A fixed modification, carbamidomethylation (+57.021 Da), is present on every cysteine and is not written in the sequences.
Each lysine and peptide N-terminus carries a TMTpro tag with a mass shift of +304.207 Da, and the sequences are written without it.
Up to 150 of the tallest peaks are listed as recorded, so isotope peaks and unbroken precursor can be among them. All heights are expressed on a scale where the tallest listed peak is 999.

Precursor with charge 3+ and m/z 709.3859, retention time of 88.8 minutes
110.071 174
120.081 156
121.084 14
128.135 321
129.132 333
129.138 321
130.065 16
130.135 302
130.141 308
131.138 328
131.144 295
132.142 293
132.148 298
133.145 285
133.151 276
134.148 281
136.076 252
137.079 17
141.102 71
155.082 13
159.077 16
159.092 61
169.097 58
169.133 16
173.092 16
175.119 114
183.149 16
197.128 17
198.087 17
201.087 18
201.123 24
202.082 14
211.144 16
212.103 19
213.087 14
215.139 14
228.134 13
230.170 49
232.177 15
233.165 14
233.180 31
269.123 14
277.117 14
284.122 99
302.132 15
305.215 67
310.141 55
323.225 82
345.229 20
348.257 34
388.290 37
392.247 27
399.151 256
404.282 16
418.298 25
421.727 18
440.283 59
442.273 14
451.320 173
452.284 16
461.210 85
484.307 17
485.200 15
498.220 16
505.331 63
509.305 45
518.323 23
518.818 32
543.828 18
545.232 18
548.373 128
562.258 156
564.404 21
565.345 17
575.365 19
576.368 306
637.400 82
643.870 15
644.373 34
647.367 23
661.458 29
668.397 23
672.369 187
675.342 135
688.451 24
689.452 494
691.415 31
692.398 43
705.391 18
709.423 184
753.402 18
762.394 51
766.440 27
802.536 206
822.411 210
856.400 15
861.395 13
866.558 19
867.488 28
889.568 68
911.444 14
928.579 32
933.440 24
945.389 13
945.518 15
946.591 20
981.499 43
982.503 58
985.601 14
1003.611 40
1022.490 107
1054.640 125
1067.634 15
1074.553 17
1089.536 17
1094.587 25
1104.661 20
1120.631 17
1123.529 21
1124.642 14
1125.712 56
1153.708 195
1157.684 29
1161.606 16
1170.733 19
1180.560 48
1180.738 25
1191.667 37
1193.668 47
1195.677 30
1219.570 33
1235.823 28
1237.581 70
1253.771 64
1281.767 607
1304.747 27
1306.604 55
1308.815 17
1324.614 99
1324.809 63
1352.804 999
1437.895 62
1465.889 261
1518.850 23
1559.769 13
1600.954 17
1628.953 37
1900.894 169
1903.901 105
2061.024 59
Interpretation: SLALLSGGTAEFITGNDR (prob. 99%)
Molecular formula: C86[13C]7H153N23[15N]2O31
Monoisotopic mass: 2125.1340 Da
Precursor mass error: +0.9 ppm
Share of listed intensity explained: 51%
Bond coverage: 14 of 17
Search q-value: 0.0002
Source protein: von Willebrand factor A domain-containing protein 5A (Vwa5al1, D4A1U8)
Position in protein: 549-566
Taxon: Rattus norvegicus
Neutral mass: 2125.136 Da
Assignments: 689.452 b4, 129.132 reporter ion, 131.138 reporter ion, 128.135 reporter ion, 129.138 reporter ion, 130.141 reporter ion, 576.368 b3, 130.135 reporter ion, 132.148 reporter ion, 131.144 reporter ion, 132.142 reporter ion, 133.145 reporter ion, 134.148 reporter ion, 133.151 reporter ion, 822.411 y7, 802.536 b5, 120.081 Imm-F, 562.258 y5, 675.342 y6, 548.373 a3, 175.119 y1, 1022.490 y9, 1324.614 y13, 461.210 y4, 1237.581 y12, 889.568 b6, 305.215 cleaved tag, 505.331 b2, 1306.604 y13-18, 1180.560 y11, 1003.611 b8, 1219.570 y12-18, 928.579 b7-18, 661.458 a4, 1157.684 b10-18, 1304.747 b11, 392.247 b1, 933.440 y8-18, 1123.529 y10, 1104.661 b9, 946.591 b7, 545.232 y5-17, 202.082 internal SGG, 985.601 b8-18, 121.084 Imm-F M+1

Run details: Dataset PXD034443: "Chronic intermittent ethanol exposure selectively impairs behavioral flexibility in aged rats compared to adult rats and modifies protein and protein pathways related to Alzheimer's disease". Sample organism: Rattus norvegicus. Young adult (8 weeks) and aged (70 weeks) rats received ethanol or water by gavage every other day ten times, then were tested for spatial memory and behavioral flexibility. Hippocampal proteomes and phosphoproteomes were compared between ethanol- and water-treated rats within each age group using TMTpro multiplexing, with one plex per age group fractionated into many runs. The sample: material: hippocampus; time: aged (70 weeks old at start); tmt mix: ethanol gavage and water gavage rats; fraction: 9. Enzyme: trypsin. Instrument used: Q Exactive HF.